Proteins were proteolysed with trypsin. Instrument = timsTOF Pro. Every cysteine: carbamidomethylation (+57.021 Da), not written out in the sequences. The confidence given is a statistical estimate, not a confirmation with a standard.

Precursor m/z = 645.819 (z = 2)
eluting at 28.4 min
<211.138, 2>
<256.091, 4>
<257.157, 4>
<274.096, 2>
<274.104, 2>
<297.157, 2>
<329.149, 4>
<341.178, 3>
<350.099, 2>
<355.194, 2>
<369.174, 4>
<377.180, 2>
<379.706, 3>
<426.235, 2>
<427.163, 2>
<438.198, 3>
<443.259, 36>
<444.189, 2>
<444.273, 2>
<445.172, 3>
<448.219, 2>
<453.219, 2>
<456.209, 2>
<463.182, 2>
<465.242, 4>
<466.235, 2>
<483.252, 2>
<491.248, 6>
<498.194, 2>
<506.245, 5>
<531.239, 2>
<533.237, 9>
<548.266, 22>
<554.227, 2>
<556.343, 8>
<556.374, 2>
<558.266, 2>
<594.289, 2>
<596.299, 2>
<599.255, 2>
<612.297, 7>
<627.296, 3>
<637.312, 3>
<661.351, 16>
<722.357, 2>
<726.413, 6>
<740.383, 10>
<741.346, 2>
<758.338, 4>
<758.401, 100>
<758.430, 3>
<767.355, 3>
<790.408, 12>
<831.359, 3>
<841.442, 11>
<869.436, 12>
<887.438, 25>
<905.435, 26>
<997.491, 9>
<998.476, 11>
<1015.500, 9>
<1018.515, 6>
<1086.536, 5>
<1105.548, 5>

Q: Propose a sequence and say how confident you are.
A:
- GFAQEPLGSQEK (99%)

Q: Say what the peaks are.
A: y7^2+ (379.706), y4 (491.248), y5-NH3 (531.239), b5 (533.237), y5 (548.266), internal PLGSQE (612.297), parent-NH3^2+ (637.312), y6 (661.351), y7-H2O (740.383), y7 (758.401), y8-H2O (869.436), b9 (887.438), b10-H2O (997.491), b10-NH3 (998.476), b10 (1015.500), y10 (1086.536)
Likely interfering peptide: GESIDSM[+15.9949]IPAQK [z=2] - b3 (274.104), y4 (443.259), y5 (556.343), y7 (790.408), y8 (905.435), y10 (1105.548)